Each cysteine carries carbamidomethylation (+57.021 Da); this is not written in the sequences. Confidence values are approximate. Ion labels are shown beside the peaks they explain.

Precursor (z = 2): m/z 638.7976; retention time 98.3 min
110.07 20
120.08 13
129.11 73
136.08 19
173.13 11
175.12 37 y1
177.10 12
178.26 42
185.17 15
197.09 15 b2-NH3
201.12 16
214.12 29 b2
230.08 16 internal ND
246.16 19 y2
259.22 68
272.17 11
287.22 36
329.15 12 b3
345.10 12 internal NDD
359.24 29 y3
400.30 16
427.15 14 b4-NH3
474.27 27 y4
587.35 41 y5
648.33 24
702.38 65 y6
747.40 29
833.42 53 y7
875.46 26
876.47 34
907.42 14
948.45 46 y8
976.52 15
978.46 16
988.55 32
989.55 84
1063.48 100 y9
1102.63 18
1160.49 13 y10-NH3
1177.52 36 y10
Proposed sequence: VNDDMDLDIAR
Estimated confidence: 0.99
Alternatives: none
Elemental formula: C51H85N15O21S; Monoisotopic mass: 1275.5765 Da; Intensity explained: 47%; Bond coverage: 10 of 10; Source protein: Beta-1,2-glucan production associated transmembrane protein (ndvB, Q2K345); Taxon: Rhizobium etli; Precursor neutral mass: 1275.581 Da; Residues the ladder does not order: none

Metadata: Sample organism: Rhizobium etli CFN 42. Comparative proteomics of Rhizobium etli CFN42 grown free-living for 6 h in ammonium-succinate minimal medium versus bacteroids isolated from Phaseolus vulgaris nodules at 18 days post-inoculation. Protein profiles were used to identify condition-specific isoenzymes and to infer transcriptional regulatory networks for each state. Experimental condition: strain: CFN42; material: bacteroids from root nodules; setting: symbiosis with Phaseolus vulgaris; time: 18 days post-inoculation. The enzyme used for digestion was trypsin. MS2 spectra: HCD, acquired on LTQ.